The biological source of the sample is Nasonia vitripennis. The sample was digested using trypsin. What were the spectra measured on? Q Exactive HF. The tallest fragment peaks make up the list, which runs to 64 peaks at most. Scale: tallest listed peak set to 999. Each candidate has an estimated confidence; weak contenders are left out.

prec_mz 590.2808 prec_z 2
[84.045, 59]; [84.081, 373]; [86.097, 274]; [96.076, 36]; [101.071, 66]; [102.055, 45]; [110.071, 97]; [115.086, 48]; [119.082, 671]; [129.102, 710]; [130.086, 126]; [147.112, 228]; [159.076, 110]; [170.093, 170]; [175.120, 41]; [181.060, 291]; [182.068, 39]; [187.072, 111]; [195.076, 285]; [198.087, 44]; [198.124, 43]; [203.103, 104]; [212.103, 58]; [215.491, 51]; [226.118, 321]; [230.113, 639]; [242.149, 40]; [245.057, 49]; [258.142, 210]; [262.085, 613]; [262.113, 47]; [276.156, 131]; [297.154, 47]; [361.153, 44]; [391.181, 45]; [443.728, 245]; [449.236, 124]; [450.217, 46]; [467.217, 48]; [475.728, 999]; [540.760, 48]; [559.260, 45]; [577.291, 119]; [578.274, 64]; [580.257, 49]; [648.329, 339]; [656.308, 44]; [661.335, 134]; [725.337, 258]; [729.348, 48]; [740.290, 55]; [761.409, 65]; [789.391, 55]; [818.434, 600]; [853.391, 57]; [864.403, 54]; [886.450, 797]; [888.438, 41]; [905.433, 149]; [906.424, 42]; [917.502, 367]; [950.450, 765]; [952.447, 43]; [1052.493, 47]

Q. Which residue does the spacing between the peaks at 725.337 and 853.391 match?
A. Taking the difference yields 128.054, in agreement with glutamine (Q), residue mass 128.059.

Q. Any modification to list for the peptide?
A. Yes. To report: oxidation on M8.

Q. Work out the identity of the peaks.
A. 84.045 is immonium Q-NH3 | 101.071 is immonium Q | 175.120 is y1+ | 212.103 is b2-H2O+ | 230.113 is b2+ | 443.728 is y7-CH4SO++ | 450.217 is y3+ | 467.217 is y7-NH3++ | 475.728 is y7++ | 578.274 is y4+ | 725.337 is y5+ | 853.391 is y6+ | 886.450 is y7-CH4SO+ | 950.450 is y7+

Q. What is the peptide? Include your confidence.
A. {"TQPQFQQM(+15.99)R": "firm, 99%"}
Probably mixed in: NM(+15.99)VGIAQTGSGK, 2+, precursor 589.80. Ions: 147.112 is y1+ | 262.085 is b2+ | 361.153 is b3+ | 449.236 is y5+ | 577.291 is y6+ | 648.329 is y7+ | 761.409 is y8+ | 818.434 is y9+ | 917.502 is y10+